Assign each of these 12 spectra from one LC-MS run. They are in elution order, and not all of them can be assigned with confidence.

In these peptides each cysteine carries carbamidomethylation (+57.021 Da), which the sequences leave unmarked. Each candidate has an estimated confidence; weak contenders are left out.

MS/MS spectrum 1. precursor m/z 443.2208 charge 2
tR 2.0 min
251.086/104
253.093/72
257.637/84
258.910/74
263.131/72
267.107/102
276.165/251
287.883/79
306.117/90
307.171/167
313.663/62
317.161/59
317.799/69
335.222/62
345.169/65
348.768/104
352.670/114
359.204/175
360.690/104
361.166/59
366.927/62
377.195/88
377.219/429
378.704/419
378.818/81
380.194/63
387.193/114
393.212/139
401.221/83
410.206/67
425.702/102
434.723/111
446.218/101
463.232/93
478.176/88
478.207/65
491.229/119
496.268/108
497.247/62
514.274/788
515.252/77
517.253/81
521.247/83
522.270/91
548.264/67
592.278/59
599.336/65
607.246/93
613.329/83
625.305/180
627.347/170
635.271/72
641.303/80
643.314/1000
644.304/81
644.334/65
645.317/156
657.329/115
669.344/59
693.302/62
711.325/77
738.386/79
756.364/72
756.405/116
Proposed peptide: ELEHTTR
Confidence: 90%
PTMs: none
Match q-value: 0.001
Protein match: Lysozyme inhibitor LprI-like N-terminal domain-containing protein (CCNA_03081, A0A0H3CCB4)
Position in protein: 118-124
Peak assignments:
251.086/104 <?>
253.093/72 <?>
257.637/84 <y4^2>
258.910/74 <?>
263.131/72 <?>
267.107/102 <EH internal>
276.165/251 <y2>
287.883/79 <?>
306.117/90 <?>
307.171/167 <?>
313.663/62 <?>
317.161/59 <?>
317.799/69 <?>
335.222/62 <?>
345.169/65 <?>
348.768/104 <?>
352.670/114 <?>
359.204/175 <y3-18>
360.690/104 <?>
361.166/59 <?>
366.927/62 <?>
377.195/88 <?>
377.219/429 <y3>
378.704/419 <y6^2>
378.818/81 <?>
380.194/63 <LEH internal>
387.193/114 <?>
393.212/139 <?>
401.221/83 <?>
410.206/67 <?>
425.702/102 <?>
434.723/111 <?>
446.218/101 <?>
463.232/93 <?>
478.176/88 <?>
478.207/65 <?>
491.229/119 <b4-18>
496.268/108 <y4-18>
497.247/62 <y4-17>
514.274/788 <y4>
515.252/77 <?>
517.253/81 <?>
521.247/83 <?>
522.270/91 <?>
548.264/67 <?>
592.278/59 <b5-18>
599.336/65 <?>
607.246/93 <?>
613.329/83 <?>
625.305/180 <y5-18>
627.347/170 <?>
635.271/72 <?>
641.303/80 <?>
643.314/1000 <y5>
644.304/81 <?>
644.334/65 <?>
645.317/156 <?>
657.329/115 <?>
669.344/59 <?>
693.302/62 <?>
711.325/77 <b6>
738.386/79 <y6-18>
756.364/72 <?>
756.405/116 <y6>

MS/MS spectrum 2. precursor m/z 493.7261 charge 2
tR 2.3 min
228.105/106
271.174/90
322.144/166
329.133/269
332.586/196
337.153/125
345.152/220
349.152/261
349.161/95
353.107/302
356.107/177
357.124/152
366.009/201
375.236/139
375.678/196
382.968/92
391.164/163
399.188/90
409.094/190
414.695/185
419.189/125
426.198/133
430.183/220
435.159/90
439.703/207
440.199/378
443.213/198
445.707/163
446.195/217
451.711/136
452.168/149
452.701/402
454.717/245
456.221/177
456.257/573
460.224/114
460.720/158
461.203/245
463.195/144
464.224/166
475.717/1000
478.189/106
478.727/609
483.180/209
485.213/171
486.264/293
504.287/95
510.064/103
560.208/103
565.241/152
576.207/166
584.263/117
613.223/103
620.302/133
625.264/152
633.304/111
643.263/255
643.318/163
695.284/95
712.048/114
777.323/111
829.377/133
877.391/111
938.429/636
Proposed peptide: no reliable match

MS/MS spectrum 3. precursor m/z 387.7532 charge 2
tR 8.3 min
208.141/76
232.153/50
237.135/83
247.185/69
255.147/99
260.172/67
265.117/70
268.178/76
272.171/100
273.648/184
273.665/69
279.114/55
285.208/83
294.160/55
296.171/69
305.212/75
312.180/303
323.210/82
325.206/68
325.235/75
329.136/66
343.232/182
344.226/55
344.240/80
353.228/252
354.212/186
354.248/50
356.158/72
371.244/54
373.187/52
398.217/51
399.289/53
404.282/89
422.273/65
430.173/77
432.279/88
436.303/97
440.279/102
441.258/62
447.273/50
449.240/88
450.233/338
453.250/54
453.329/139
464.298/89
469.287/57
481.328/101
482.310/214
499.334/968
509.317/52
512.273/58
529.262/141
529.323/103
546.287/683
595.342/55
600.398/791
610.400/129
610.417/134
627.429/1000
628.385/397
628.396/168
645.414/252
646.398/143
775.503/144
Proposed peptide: none found

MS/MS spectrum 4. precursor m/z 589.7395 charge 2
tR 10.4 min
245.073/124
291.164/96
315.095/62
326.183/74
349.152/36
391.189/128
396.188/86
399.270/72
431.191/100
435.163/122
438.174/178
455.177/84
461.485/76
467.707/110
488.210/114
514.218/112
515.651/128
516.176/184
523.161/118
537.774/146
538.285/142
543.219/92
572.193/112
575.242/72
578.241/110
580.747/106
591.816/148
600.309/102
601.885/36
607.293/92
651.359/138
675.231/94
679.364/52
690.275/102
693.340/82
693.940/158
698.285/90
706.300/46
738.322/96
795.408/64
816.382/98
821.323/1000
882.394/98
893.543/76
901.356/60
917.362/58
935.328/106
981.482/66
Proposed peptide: unidentified

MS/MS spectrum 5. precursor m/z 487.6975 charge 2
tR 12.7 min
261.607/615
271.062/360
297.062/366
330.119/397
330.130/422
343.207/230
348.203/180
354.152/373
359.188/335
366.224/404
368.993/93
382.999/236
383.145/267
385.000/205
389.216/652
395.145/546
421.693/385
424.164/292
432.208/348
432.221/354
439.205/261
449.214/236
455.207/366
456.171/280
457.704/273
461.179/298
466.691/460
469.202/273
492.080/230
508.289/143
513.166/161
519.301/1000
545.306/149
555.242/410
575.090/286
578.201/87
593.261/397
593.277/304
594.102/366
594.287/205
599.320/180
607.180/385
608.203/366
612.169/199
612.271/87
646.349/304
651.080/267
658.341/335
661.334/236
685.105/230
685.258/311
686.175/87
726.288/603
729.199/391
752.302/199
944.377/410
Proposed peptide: not identified

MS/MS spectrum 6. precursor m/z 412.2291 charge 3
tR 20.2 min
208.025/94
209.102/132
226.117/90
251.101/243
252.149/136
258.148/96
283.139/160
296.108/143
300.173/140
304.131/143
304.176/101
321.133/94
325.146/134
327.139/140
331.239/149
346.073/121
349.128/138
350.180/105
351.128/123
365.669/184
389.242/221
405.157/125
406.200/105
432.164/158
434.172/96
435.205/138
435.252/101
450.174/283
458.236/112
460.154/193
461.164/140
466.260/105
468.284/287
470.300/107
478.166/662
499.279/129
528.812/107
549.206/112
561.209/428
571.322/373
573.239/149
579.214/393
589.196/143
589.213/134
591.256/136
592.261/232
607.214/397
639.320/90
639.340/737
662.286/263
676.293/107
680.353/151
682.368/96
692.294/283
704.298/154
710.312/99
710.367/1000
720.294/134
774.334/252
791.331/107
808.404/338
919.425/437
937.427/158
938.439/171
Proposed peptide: no peptide assigned

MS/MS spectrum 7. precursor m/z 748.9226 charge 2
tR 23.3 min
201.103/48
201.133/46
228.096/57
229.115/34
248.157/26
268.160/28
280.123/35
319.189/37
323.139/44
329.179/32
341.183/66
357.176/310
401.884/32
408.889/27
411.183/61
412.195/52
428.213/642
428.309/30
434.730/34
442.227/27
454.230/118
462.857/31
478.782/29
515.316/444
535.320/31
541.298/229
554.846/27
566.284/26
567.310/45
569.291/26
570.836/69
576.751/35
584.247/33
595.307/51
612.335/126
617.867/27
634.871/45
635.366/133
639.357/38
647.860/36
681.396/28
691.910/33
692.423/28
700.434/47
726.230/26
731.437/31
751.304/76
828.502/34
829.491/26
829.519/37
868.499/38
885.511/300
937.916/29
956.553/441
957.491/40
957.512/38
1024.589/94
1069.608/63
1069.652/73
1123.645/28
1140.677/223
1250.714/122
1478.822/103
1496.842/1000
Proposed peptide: no peptide assigned

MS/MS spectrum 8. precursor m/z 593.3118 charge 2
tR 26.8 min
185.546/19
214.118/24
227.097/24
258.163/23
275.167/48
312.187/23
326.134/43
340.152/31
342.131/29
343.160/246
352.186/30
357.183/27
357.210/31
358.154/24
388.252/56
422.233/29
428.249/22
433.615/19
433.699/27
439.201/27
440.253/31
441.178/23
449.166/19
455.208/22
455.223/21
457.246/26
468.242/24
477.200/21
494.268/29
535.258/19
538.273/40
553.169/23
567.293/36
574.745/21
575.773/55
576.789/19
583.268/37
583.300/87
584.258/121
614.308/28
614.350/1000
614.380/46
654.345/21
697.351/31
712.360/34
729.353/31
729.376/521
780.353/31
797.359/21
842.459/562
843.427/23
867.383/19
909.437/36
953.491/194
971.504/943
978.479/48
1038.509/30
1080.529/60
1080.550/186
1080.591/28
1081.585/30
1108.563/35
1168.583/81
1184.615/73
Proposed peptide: not identified

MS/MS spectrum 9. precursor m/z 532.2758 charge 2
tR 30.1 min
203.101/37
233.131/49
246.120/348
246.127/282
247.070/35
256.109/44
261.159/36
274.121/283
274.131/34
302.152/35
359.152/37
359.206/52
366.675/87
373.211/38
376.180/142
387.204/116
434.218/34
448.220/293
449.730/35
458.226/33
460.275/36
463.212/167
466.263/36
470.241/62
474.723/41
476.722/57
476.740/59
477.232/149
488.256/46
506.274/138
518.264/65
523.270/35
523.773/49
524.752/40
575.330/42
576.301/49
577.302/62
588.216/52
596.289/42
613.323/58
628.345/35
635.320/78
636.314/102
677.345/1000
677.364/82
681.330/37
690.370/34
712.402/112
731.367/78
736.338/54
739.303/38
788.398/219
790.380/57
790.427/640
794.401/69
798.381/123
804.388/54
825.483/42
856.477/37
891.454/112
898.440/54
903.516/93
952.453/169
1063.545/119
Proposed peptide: no peptide assigned

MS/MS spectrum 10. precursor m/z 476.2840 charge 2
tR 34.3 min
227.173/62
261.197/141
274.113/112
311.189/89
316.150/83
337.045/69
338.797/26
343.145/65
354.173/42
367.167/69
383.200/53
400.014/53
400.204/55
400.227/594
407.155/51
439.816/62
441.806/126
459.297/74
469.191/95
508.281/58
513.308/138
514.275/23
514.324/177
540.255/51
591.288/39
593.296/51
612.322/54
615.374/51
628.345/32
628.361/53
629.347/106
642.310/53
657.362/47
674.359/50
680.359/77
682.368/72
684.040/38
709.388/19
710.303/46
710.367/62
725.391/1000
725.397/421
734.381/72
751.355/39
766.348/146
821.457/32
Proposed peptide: LLPDLPGAR
Confidence: 80%
Peak assignments:
227.173/62 <b2>
261.197/141 <?>
274.113/112 <?>
311.189/89 <?>
316.150/83 <?>
337.045/69 <?>
338.797/26 <?>
343.145/65 <?>
354.173/42 <?>
367.167/69 <?>
383.200/53 <y4-17>
400.014/53 <?>
400.204/55 <?>
400.227/594 <y4>
407.155/51 <?>
439.816/62 <?>
441.806/126 <?>
459.297/74 <?>
469.191/95 <?>
508.281/58 <?>
513.308/138 <y5>
514.275/23 <?>
514.324/177 <?>
540.255/51 <?>
591.288/39 <?>
593.296/51 <?>
612.322/54 <?>
615.374/51 <?>
628.345/32 <y6>
628.361/53 <?>
629.347/106 <?>
642.310/53 <?>
657.362/47 <?>
674.359/50 <?>
680.359/77 <?>
682.368/72 <?>
684.040/38 <?>
709.388/19 <?>
710.303/46 <?>
710.367/62 <?>
725.391/1000 <y7>
725.397/421 <?>
734.381/72 <?>
751.355/39 <?>
766.348/146 <?>
821.457/32 <y8-17>

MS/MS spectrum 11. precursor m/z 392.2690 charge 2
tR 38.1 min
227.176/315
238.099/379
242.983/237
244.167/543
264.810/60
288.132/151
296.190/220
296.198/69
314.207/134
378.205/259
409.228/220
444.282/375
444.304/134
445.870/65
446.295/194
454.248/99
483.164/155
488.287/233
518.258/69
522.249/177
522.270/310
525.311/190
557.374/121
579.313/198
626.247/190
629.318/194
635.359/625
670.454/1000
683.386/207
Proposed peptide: ILISLPK
Confidence: 80%
Peak assignments:
227.176/315 <b2>
238.099/379 <?>
242.983/237 <?>
244.167/543 <y2>
264.810/60 <?>
288.132/151 <?>
296.190/220 <?>
296.198/69 <LIS-18 internal>
314.207/134 <LIS internal>
378.205/259 <?>
409.228/220 <?>
444.282/375 <y4>
444.304/134 <?>
445.870/65 <?>
446.295/194 <?>
454.248/99 <?>
483.164/155 <?>
488.287/233 <?>
518.258/69 <?>
522.249/177 <?>
522.270/310 <?>
525.311/190 <?>
557.374/121 <y5>
579.313/198 <?>
626.247/190 <?>
629.318/194 <?>
635.359/625 <?>
670.454/1000 <y6>
683.386/207 <?>

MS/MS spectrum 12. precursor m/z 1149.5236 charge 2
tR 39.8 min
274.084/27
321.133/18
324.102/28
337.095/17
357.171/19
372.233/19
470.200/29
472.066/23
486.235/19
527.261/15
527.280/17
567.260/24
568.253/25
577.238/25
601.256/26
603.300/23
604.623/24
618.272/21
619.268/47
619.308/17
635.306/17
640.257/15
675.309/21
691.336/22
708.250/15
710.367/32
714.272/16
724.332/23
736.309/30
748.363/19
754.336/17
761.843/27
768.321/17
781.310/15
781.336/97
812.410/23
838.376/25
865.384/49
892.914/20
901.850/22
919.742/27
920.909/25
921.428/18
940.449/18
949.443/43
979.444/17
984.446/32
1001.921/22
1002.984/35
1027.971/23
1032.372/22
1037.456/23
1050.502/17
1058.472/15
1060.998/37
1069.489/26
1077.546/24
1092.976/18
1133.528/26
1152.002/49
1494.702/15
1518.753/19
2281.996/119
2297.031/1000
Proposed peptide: unknown

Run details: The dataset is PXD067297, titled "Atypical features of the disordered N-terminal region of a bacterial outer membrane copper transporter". Sample organism: Caulobacter vibrioides NA1000. Experimental condition: strain: NA1000; medium: PYE. Protein digestion was performed with trypsin. Source instrument: timsTOF Pro.